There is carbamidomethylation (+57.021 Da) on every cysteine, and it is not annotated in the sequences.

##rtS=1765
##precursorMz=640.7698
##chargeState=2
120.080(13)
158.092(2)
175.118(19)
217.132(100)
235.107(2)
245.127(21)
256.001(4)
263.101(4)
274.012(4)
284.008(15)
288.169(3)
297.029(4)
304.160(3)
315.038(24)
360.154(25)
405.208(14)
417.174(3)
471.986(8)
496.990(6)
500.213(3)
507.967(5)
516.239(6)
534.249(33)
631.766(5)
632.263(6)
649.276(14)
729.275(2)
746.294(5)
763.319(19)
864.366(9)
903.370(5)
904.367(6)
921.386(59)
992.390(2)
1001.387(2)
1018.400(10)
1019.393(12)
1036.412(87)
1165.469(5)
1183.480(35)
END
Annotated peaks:
217.13	a2
1036.41	y9
921.39	y8
1183.48	y10
534.25	y4
360.15	b3
245.13	b2
175.12	y1
763.32	y6
649.28	y5
405.21	y3
120.08	immonium F
1019.39	y9-NH3
1018.40	y9-H2O
864.37	y7
632.26	b6
516.24	y4-H2O
904.37	y8-NH3
1165.47	y10-H2O
631.77	p-H2O++
903.37	y8-H2O
746.29	y6-NH3
263.10	FD internal
304.16	y2
417.17	b4
500.21	b5-H2O
235.11	FD-CO internal
158.09	y1-NH3
729.28	b7-H2O
Sequences that fit:
1) PFDGTNDETER (prob. 99%)
Modified residues: none
Elemental formula: C52H77N15O23
Monoisotopic mass: 1279.5317 Da
Taxon: Homo sapiens
Measured neutral mass: 1279.525 Da

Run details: The sample was taken from Homo sapiens. The method of fragmentation was HCD.